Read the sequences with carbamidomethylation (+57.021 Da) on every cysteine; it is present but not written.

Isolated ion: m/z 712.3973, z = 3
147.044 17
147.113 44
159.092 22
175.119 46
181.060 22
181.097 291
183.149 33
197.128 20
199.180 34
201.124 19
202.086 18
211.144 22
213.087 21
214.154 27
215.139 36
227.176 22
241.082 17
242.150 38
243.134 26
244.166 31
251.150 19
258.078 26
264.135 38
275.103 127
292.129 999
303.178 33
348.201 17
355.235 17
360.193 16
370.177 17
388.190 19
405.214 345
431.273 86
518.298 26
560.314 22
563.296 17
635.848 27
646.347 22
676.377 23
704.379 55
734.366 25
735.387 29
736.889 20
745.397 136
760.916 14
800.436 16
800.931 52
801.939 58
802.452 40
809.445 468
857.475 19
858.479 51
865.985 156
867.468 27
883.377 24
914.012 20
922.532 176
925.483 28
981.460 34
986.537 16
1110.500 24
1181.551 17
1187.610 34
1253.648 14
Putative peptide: YQILPLHSQIPREEQRK (0.99)
Mods: none; Elemental formula: C95H155N29O27; Theoretical neutral mass: 2134.1647 Da; Precursor neutral mass: 2134.170 Da; Order not fixed by the main ion series: Y1-Q2, S8-E13, Q15-R16
Interpreted peaks: y1 at 147.113; y3 at 431.273; y4 at 560.314; y10++ at 635.848; y11++ at 704.379; y12++ at 760.916; y13++ at 809.445; y14++ at 865.985; y15++ at 922.532; b2 at 292.129; b3 at 405.214; b4 at 518.298; y7-NH3 at 925.483; y13-H2O++ at 800.436; y13-NH3++ at 800.931; y14-NH3++ at 857.475; y15-NH3++ at 914.012; b2-NH3 at 275.103; b3-NH3 at 388.190; a2 at 264.135; LP-CO internal at 183.149; IL-CO internal at 199.180; LP internal at 211.144; QI-CO internal at 214.154; IL internal at 227.176; QI internal at 242.150; LH internal at 251.150; PLH internal at 348.201; QIL internal at 355.235; PLHSQ internal at 563.296; PLHSQI internal at 676.377

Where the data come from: The sample was prepared from Homo sapiens. Conditions of this sample: material: cell line; strain: OVCAR5. The digestion used trypsin. Method used for fragmentation: HCD.